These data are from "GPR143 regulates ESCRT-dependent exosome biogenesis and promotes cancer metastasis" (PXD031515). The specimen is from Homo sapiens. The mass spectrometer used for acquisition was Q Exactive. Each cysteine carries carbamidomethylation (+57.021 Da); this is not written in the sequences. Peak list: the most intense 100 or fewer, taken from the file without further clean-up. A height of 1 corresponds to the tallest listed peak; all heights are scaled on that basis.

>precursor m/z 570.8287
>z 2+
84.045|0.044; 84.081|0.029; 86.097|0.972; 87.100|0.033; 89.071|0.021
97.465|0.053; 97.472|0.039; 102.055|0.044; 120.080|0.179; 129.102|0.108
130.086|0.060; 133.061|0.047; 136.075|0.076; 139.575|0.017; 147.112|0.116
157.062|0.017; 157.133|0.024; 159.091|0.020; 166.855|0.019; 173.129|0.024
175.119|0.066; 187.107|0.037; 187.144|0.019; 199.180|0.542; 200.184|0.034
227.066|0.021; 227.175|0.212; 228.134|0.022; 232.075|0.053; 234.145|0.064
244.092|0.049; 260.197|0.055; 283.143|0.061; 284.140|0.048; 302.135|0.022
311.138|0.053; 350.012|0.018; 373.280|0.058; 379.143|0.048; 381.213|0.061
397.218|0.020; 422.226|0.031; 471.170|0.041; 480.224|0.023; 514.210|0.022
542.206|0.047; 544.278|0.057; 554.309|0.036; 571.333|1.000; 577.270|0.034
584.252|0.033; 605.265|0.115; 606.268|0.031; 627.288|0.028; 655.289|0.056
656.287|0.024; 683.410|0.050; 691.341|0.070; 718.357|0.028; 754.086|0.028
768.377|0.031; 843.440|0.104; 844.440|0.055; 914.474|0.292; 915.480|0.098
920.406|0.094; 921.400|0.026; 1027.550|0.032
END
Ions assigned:
* 147.112 = y1 +K
* 260.197 = y2 +L
* 373.280 = y3 +L
* 683.410 = y5 +FY
* 843.440 = y6 +C
* 422.226 = y6++
* 914.474 = y7 +A
* 1027.550 = y8 +L
* 227.175 = b2 +LL
* 768.377 = b6
* 129.102 = y1-H2O
* 130.086 = y1-NH3
* 199.180 = a2
* 232.075 = internal AC
* 283.143 = internal FY-CO
* 311.138 = internal FY
* 379.143 = internal ACF
* 471.170 = internal CFY
* 542.206 = internal ACFY
* 584.252 = internal CFYL
* 84.081 = K-NH3 immonium
* 86.097 = L/I immonium
* 120.080 = F immonium
* 136.075 = Y immonium
* 87.100 = L/I immonium 13C
* 200.184 = a2 13C
* 844.440 = y6 13C
* 915.480 = y7 13C
Interpretation: LLACFYLLK (confident, 99%)
Mods: only the fixed ones
Elemental formula: C56H89N11O12S
Error: +1.4 ppm
Share of listed intensity explained: 58%
Order taken from the database: F5-Y6